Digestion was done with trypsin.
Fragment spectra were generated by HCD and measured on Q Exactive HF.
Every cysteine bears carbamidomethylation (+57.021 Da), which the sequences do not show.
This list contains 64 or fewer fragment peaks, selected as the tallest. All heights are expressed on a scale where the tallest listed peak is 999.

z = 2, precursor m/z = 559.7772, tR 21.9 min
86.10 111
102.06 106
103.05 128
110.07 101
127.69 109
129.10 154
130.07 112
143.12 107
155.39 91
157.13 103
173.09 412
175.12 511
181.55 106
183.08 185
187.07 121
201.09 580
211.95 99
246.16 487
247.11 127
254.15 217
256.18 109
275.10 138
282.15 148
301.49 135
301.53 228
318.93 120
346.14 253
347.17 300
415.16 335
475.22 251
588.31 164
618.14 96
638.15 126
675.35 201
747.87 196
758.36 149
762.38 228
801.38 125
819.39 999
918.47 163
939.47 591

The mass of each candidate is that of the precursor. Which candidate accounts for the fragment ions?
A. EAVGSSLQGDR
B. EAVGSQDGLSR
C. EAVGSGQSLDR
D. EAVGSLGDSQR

EAVGSSLQGDR, option A.

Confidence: 99%
Annotated peaks:
| m/z | ion |
|---|---|
| 86.10 | Imm-L/I |
| 102.06 | a1 |
| 173.09 | a2 |
| 175.12 | y1 |
| 183.08 | b2-H2O |
| 201.09 | b2 |
| 282.15 | b3-H2O |
| 347.17 | y3 |
| 475.22 | y4 |
| 588.31 | y5 |
| 675.35 | y6 |
| 762.38 | y7 |
| 801.38 | y8-H2O |
| 819.39 | y8 |
| 918.47 | y9 |